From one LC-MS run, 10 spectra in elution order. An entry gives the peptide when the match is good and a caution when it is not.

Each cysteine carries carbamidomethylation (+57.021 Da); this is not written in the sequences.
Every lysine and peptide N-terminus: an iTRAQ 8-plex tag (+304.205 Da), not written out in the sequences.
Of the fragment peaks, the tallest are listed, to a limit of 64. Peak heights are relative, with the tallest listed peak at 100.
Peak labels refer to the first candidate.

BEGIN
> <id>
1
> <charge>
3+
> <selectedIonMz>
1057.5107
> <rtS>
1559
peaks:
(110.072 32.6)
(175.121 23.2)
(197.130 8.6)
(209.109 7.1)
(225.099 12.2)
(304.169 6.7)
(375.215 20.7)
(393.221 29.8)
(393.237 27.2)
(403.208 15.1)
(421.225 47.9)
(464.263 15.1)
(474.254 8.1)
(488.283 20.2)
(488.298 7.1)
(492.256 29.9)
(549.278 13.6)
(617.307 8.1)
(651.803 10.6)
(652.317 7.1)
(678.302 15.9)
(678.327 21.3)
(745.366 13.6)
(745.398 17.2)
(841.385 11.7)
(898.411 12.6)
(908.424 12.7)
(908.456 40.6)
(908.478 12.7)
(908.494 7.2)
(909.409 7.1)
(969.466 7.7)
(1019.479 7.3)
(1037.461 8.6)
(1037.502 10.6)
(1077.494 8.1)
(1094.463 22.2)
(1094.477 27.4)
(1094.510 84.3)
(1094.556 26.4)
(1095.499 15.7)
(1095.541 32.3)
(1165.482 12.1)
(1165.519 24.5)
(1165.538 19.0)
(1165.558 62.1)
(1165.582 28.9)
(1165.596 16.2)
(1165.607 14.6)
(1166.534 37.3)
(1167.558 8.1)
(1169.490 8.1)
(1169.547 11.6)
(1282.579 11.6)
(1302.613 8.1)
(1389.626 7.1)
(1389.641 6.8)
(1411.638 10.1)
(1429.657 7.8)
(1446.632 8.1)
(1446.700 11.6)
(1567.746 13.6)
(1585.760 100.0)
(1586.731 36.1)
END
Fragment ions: nothing assigned
ID: not identified

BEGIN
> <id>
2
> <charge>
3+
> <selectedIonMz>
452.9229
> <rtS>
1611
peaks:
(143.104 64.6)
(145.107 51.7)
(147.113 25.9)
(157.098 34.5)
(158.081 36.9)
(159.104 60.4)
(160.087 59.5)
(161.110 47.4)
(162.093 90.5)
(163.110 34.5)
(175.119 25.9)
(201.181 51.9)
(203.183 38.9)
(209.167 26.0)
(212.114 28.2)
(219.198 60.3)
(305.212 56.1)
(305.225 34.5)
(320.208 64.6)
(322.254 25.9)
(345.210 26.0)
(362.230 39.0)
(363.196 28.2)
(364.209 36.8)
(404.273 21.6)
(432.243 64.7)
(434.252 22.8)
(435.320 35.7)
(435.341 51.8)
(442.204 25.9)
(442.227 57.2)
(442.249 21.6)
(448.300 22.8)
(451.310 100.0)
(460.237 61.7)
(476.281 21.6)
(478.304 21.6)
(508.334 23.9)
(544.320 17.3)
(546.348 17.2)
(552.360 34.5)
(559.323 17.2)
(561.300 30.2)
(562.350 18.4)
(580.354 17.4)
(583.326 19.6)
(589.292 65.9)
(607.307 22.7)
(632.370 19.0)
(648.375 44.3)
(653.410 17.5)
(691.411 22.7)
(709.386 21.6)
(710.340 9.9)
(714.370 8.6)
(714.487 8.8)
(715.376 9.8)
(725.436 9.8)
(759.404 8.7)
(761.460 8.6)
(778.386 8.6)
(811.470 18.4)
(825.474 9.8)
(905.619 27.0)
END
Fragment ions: nothing assigned
ID: no reliable match

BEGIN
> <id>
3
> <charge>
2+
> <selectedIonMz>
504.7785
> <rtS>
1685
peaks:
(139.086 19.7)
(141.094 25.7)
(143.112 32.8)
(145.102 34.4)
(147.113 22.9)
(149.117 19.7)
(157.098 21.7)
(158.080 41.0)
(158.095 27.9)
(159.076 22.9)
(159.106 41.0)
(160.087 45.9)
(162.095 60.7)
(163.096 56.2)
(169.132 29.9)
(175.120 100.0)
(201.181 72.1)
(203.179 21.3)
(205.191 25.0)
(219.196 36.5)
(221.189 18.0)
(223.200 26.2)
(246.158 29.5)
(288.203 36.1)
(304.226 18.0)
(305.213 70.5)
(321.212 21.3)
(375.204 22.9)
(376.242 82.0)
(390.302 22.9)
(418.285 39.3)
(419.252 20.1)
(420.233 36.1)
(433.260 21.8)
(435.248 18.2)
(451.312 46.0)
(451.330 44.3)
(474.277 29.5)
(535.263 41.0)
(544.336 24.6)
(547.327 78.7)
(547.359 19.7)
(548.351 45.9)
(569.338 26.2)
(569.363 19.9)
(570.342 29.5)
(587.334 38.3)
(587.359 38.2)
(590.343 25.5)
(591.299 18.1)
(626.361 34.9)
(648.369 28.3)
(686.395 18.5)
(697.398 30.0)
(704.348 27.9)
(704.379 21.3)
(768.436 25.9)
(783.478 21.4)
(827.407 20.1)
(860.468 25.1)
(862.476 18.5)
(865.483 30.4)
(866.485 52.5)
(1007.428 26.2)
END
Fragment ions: nothing assigned
ID: not identified

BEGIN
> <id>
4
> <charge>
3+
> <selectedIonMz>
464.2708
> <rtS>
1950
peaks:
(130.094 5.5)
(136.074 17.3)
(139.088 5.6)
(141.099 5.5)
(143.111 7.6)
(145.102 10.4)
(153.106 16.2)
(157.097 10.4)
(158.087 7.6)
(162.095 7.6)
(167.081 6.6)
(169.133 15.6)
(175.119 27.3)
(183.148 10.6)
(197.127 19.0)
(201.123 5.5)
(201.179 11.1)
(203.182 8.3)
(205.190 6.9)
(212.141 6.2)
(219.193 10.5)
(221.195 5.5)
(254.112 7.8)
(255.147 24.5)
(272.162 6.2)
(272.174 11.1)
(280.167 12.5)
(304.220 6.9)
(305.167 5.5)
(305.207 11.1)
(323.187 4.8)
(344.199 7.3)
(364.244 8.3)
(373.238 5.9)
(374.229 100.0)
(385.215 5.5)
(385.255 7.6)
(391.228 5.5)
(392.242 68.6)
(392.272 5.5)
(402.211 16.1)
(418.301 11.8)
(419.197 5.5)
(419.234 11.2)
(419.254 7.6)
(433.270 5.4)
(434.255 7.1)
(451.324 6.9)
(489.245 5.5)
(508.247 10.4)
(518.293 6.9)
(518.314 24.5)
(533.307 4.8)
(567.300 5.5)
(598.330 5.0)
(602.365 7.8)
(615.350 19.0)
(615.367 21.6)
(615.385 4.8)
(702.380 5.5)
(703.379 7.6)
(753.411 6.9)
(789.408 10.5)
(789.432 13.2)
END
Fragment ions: nothing assigned
ID: no peptide assigned

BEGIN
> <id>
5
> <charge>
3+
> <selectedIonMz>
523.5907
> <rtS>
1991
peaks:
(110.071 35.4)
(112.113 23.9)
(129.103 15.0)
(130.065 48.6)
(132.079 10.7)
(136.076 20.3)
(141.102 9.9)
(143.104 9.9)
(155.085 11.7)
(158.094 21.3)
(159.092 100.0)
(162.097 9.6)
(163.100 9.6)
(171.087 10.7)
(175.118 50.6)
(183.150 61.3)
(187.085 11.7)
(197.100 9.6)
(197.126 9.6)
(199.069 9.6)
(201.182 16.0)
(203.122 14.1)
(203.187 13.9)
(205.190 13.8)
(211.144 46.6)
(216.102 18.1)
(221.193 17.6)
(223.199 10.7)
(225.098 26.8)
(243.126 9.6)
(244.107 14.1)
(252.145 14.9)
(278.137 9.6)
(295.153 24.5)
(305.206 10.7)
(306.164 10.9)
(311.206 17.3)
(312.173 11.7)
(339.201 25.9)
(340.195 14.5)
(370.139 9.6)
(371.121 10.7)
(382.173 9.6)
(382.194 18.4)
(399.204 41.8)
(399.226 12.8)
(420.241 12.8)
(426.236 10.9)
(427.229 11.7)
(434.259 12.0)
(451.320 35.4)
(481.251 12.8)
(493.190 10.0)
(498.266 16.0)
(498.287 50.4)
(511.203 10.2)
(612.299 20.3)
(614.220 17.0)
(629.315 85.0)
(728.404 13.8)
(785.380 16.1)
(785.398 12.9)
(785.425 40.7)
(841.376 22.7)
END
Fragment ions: nothing assigned
ID: unknown

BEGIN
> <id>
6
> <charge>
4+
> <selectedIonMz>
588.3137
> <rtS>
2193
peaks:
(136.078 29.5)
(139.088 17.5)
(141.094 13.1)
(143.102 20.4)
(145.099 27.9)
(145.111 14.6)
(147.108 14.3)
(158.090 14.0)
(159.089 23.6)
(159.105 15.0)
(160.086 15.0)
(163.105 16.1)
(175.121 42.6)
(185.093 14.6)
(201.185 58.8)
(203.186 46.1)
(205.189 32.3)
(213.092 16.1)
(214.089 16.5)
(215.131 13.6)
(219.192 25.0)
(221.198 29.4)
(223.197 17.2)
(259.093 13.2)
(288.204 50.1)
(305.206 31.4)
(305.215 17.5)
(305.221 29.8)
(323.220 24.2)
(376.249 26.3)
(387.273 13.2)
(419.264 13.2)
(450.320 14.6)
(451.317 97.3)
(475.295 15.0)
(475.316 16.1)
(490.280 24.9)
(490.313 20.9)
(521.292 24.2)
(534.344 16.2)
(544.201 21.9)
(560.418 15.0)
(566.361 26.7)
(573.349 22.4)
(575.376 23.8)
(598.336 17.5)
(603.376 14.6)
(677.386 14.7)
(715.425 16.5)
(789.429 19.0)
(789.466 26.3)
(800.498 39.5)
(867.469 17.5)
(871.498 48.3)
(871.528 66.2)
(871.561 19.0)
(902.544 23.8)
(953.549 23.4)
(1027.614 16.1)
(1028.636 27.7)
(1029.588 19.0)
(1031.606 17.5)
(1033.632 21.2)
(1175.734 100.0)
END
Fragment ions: nothing assigned
ID: unidentified

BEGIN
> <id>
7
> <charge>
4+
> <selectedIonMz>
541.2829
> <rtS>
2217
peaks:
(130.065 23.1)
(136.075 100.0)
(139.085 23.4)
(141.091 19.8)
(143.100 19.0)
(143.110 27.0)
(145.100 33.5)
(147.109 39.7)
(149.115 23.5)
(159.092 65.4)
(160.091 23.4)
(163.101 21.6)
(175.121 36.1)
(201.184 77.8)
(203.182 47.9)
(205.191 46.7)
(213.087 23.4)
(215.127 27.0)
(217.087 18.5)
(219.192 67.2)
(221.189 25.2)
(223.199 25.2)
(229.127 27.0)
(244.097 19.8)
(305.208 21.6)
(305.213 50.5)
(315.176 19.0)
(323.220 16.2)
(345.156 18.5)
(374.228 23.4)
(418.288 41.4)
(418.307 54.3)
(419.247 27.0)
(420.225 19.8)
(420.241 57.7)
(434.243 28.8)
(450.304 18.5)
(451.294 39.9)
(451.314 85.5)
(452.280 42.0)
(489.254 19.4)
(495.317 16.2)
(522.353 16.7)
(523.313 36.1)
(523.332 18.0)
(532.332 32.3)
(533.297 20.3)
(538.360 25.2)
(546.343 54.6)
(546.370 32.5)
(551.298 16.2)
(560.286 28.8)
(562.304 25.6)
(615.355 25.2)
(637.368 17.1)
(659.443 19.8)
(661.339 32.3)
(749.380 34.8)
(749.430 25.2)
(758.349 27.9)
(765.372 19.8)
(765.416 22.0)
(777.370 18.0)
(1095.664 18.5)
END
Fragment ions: nothing assigned
ID: no reliable match

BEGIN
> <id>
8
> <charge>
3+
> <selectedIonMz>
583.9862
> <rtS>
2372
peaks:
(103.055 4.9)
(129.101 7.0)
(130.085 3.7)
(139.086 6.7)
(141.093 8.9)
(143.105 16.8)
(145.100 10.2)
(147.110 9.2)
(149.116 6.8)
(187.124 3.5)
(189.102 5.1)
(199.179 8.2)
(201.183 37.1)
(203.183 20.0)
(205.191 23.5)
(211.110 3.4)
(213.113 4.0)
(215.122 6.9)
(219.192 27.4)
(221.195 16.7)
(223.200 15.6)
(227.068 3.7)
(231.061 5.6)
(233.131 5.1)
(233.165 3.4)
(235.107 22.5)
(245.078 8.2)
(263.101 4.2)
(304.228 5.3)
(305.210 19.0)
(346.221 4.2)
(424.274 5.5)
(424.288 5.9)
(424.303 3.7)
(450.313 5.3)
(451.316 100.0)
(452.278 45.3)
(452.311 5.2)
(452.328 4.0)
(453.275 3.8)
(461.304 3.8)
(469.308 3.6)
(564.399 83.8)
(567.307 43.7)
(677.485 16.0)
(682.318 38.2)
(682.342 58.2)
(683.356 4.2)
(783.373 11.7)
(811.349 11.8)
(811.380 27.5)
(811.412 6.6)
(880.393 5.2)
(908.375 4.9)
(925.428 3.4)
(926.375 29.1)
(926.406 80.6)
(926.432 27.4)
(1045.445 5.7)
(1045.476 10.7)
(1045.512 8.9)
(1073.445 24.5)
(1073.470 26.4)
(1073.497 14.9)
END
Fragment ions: nothing assigned
ID: unidentified

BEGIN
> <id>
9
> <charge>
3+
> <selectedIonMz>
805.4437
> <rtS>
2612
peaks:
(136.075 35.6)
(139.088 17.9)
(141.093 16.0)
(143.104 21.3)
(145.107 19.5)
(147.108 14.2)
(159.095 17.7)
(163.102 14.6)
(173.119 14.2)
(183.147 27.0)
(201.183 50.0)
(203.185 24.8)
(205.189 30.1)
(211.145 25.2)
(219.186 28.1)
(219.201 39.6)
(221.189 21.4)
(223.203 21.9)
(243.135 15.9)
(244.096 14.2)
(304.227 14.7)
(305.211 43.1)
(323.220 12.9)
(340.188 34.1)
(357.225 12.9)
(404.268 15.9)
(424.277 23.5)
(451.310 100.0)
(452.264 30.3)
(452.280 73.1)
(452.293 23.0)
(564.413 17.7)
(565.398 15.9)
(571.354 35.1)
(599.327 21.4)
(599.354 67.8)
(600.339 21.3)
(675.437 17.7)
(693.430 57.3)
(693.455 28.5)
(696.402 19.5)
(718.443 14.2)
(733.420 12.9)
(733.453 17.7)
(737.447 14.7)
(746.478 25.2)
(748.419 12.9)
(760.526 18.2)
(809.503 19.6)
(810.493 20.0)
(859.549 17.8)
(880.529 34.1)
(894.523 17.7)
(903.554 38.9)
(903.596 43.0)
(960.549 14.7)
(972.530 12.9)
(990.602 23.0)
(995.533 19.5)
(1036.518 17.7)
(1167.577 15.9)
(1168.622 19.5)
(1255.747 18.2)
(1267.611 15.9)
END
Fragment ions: nothing assigned
ID: not identified

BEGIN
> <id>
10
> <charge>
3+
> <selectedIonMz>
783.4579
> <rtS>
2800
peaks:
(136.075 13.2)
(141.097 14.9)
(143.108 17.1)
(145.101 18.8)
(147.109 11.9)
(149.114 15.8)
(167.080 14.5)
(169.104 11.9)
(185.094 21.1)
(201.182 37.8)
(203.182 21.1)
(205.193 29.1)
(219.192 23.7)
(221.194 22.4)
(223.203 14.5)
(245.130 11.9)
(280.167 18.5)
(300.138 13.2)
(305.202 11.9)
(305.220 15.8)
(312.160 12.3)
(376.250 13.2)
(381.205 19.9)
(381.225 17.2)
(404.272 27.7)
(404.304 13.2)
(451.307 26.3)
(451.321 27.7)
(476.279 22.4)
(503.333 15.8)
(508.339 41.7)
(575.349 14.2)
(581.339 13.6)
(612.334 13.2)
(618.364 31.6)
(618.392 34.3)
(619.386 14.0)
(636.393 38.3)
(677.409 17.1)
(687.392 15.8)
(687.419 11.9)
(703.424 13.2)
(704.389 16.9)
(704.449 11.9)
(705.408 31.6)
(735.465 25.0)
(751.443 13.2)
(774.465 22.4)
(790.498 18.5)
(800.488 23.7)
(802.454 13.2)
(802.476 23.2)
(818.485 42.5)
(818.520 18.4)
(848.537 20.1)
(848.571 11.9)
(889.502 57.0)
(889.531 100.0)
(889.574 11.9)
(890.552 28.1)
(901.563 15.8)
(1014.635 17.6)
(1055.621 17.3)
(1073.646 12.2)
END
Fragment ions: 451.32 y(1) | 508.34 y(2) | 636.39 y(3) | 735.47 y(4) | 848.54 y(5) | 618.36 b(3) | 705.41 b(4) | 818.49 b(5) | 889.53 b(6) | 687.39 b(4)-H2O | 800.49 b(5)-H2O | 1055.62 b(8)-H2O | 677.41 a(4) | 790.50 a(5) | 612.33 internal PSITNV
ID: VVDSLAPSITNVLVQGK
Certainty: 90%
Calculated mass: 2347.3936 Da
Matched intensity: 34%
Residues the ladder does not order: V1-D3, P7-V12

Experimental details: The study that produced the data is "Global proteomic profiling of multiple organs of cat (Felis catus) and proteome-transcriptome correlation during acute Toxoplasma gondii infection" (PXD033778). This sample is of Felis catus origin. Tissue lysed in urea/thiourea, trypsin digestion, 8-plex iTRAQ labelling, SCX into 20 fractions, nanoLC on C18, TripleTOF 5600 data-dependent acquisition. The sample: time: 7 days post-infection. Protein cleavage by trypsin. Acquisition instrument: TripleTOF 5600.